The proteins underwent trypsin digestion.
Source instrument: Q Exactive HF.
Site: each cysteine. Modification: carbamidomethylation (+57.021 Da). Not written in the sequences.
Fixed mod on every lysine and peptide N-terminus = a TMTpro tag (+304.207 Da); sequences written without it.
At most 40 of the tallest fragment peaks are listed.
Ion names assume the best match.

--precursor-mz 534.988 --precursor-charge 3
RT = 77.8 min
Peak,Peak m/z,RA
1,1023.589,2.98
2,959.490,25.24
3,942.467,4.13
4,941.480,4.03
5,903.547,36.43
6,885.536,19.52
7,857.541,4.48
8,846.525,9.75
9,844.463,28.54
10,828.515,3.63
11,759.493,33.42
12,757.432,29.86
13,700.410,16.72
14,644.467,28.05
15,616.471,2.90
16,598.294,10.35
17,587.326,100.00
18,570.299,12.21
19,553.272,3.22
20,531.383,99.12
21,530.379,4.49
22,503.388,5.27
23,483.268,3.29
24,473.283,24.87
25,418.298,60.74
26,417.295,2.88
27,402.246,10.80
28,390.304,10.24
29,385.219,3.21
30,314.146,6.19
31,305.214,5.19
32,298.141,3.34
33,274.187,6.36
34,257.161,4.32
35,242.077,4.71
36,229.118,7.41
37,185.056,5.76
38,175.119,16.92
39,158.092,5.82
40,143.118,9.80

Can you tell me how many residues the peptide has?
12 amino acid residues.

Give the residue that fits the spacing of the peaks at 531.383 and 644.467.
A difference of 113.084 is observed; it matches leucine or isoleucine (L/I), residue mass 113.084.

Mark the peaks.
y1 = 175.119, y2 = 274.187, y3 = 402.246, y4 = 473.283, y5 = 587.326, y6 = 700.410, y7 = 757.432, y8 = 844.463, y9 = 959.490, b1 = 418.298, b2 = 531.383, b3 = 644.467, b4 = 759.493, b5 = 846.525, b6 = 903.547, y1-NH3 = 158.092, y2-NH3 = 257.161, y3-NH3 = 385.219, y5-NH3 = 570.299, y9-H2O = 941.480, y9-NH3 = 942.467, b5-H2O = 828.515, b6-H2O = 885.536, a1 = 390.304, a2 = 503.388, a3 = 616.471, LD internal = 229.118, NAQ internal = 314.146, whole tag = 305.214

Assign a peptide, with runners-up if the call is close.
LLLDSGINAQVR (prob. 0.99)